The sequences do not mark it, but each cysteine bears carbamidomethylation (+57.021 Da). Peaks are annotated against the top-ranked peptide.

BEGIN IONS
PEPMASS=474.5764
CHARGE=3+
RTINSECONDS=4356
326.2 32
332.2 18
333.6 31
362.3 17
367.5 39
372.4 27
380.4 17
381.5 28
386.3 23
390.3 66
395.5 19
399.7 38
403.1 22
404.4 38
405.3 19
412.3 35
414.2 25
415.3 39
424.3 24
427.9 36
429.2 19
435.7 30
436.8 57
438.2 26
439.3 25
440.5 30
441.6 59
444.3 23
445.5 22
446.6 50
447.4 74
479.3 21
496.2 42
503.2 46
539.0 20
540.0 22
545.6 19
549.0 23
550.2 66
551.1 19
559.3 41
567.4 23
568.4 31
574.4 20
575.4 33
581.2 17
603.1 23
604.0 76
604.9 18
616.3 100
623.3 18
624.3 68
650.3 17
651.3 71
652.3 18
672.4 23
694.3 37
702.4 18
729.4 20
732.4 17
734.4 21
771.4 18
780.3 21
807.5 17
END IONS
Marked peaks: [(326.2, "y5^2+"), (332.2, "y2"), (386.3, "b6^2+"), (399.7, "y6^2+"), (436.8, "b7^2+"), (479.3, "y3 or b4-17"), (496.2, "b4"), (545.6, "b9^2+"), (550.2, "y4"), (551.1, "y4 13C"), (624.3, "b5"), (651.3, "y5"), (652.3, "y5 13C"), (771.4, "b6")]
Likeliest peptide: R(+10)ISEQFTAM(ox)FR(+10)
Match probability: 0.99
Modified residues: a heavy SILAC label on R1, oxidation on M9 and a heavy SILAC label on R11
Monoisotopic mass: 1420.7036 Da
Intensity explained: 25%
Cleavages seen: 5 of 10

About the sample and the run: Sample species: Homo sapiens. Digestion: trypsin. Instrument used: LTQ Orbitrap Velos. Fragmentation used: CID. MS2 resolution: low (0.5 m/z tolerance).